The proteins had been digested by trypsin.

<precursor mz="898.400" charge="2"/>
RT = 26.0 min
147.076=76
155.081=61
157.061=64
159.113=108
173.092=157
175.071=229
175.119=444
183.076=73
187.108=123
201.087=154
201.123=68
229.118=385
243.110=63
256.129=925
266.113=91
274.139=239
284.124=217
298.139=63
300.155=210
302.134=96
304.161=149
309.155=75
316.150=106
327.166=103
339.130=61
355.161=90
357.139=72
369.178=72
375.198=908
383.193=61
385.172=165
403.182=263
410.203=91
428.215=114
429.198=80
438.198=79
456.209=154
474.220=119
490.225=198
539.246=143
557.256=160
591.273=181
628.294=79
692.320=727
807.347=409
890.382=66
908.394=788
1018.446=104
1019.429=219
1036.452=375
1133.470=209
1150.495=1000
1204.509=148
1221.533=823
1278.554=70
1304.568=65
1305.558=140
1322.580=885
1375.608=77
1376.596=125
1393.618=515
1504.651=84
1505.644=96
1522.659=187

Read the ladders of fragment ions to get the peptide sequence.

The precursor sits at m/z 898.400 with charge 2+, so the neutral mass is 1794.785 Da.

Series: y; read from: C-terminus; start: water plus a proton (19.018):
y1 175.119: +156.101 = R
y2 304.161: +129.042 = E
y3 375.198: +71.037 = A
y4 490.225: +115.027 = D
y5 591.273: +101.048 = T
y6 692.320: +101.047 = T
y7 807.347: +115.027 = D
y8 908.394: +101.047 = T
y9 1036.452: +128.058 = Q
y10 1150.495: +114.043 = N
y11 1221.533: +71.038 = A
y12 1322.580: +101.047 = T
y13 1393.618: +71.038 = A
y14 1522.659: +129.041 = E
Going from the last y ion to the whole peptide (MH+): 273.13 = an unread stretch

From the N-terminus, the b series, with one proton (1.007) as its origin:
b2 175.071: +174.064 = a gap that may be A + C, or S + S (this step gives no order)
b3 274.139: +99.068 = V
b4 403.182: +129.043 = E
b5 474.220: +71.038 = A

Partial sequence: [gap 174.064]VEATANQTDTTDAER.

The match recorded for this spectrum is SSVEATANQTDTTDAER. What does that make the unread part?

- SS: calculated 174.064, observed 174.064
Whole peptide: calculated 1794.787 Da, measured 1794.785.

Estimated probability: 99%
Annotated peaks: 147.076: a(2), 155.081: AT-H2O internal, 157.061: b(2)-H2O, 159.113: SV-CO internal, 173.092: AT internal, 175.071: b(2), 175.119: y(1), 183.076: EA-H2O internal, 187.108: SV internal, 201.087: EA internal, 201.123: VE-CO internal, 229.118: VE internal, 243.110: NQ internal, 256.129: b(3)-H2O, 274.139: b(3), 284.124: EAT-H2O internal, 298.139: SVE-H2O internal, 300.155: VEA internal, 302.134: EAT internal, 304.161: y(2), 316.150: SVE internal, 375.198: y(3), 385.172: b(4)-H2O, 403.182: b(4), 456.209: b(5)-H2O, 474.220: b(5), 490.225: y(4), 557.256: b(6)-H2O, 591.273: y(5), 628.294: b(7)-H2O, 692.320: y(6), 807.347: y(7), 890.382: y(8)-H2O, 908.394: y(8), 1018.446: y(9)-H2O, 1019.429: y(9)-NH3, 1036.452: y(9), 1133.470: y(10)-NH3, 1150.495: y(10), 1204.509: y(11)-NH3, 1221.533: y(11), 1304.568: y(12)-H2O, 1305.558: y(12)-NH3, 1322.580: y(12), 1375.608: y(13)-H2O, 1376.596: y(13)-NH3, 1393.618: y(13), 1504.651: y(14)-H2O, 1505.644: y(14)-NH3, 1522.659: y(14)